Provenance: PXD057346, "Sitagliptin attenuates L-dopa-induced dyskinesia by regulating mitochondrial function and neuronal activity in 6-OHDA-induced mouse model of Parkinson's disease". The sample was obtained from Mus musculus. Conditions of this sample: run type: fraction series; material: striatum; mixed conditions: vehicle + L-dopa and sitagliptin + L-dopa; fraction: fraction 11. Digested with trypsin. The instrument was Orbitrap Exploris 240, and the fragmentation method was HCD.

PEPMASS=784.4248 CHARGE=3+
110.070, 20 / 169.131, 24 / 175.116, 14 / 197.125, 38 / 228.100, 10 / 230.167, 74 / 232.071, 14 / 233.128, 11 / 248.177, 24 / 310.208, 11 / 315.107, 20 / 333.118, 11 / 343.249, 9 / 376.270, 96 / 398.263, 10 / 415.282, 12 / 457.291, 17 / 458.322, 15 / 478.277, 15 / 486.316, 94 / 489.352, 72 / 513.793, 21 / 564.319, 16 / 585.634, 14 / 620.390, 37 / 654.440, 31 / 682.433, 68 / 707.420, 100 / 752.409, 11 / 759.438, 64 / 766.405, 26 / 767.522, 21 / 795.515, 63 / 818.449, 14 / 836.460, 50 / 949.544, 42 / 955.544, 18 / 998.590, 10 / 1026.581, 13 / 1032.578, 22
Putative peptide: AGK(tmt)PVIC(cam)ATQM(ox)LESMIK(tmt)
Estimated confidence: 99%
PTMs: a TMT 6/10/11-plex tag on K3, carbamidomethylation on C7, oxidation on M11 and a TMT 6/10/11-plex tag on K17; Elemental formula: C96[13C]8H181N23[15N]2O29S3; Mass error: -12.9 ppm; Matched intensity: 82%; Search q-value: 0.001; Protein's organism: Mus musculus; Observed mass: 2350.253 Da; Order not shown by the fragments: A1-K3, P4-V5, Q10-M11
Assignments:
* 169.131 = internal-PV-28
* 197.125 = internal-PV
* 230.167 = cleaved tag
* 232.071 = internal-C(cam)A
* 310.208 = internal-PVI
* 315.107 = internal-C(cam)AT-18
* 333.118 = internal-C(cam)AT
* 376.270 = y1
* 398.263 = b6^2
* 415.282 = internal-GK(tmt)
* 458.322 = a3
* 478.277 = b7^2
* 486.316 = b3
* 489.352 = y2
* 513.793 = b8^2
* 564.319 = b9^2
* 620.390 = y3
* 654.440 = a5
* 682.433 = b5
* 707.420 = y4
* 767.522 = a6
* 795.515 = b6
* 818.449 = y5-18
* 836.460 = y5
* 949.544 = y6
* 955.544 = b7
* 998.590 = a8
* 1026.581 = b8
* 1032.578 = y7-64